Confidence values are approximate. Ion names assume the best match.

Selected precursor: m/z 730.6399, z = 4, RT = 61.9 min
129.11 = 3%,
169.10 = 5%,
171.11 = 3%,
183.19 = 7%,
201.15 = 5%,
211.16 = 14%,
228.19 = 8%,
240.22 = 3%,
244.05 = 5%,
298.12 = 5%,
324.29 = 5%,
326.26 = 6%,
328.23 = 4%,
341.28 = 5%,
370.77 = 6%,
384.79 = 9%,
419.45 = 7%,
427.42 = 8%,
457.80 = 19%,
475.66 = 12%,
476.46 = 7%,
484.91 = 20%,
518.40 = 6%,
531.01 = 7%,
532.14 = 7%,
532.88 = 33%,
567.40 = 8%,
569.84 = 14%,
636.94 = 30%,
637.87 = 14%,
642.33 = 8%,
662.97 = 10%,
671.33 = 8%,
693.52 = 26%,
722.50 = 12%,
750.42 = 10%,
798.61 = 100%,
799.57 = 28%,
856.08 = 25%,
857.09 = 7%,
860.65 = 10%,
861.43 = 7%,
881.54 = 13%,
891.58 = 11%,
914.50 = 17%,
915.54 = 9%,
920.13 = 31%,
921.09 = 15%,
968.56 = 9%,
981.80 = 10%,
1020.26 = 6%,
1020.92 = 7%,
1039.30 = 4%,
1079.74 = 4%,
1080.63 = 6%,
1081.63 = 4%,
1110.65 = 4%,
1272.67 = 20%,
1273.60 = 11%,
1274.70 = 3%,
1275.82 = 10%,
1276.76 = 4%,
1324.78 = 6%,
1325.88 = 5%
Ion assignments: 531.01 = y10(2+), 1272.67 = y12 +PD, 636.94 = y12(2+), 693.52 = y13(2+) +L, 798.61 = y15(2+) +PL, 532.88 = y15(3+), 856.08 = y16(2+) +D, 891.58 = y17(2+) +A, 920.13 = y18(2+) +G, 1020.26 = y20(2+) +SL, 171.11 = b2 +LG, 228.19 = b4(2+) +RQ, 671.33 = b6 +ES, 384.79 = b7(2+) +P, 881.54 = b8 +L, 968.56 = b9 +S, 484.91 = b9(2+), 569.84 = b11(2+) +LG, 1324.78 = b13 +AD, 662.97 = b13(2+), 129.11 = y1-H2O, 567.40 = b5-NH3, 1110.65 = a11, 1273.60 = y12 13C, 1325.88 = b13 13C
Interpretation: LGRQESPLSLGADPLLPDGVQRPMASSK
P(correct): 0.99
Calculated mass: 2918.5284 Da | Share of listed intensity explained: 56% | Backbone bonds with an ion: 13 of 27 | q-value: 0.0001 | Species: Mus musculus | Precursor neutral mass: 2918.530 Da | Stretches of unproven order: L1-G2, R3-Q4, E5-S6, P14-L15, P17-D18, G19-K28

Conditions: The sample was sourced from Mus musculus. Digestion protease: trypsin. Fragmentation by HCD; spectra measured on Orbitrap Fusion Lumos. Fragment m/z values are accurate only to about 0.5.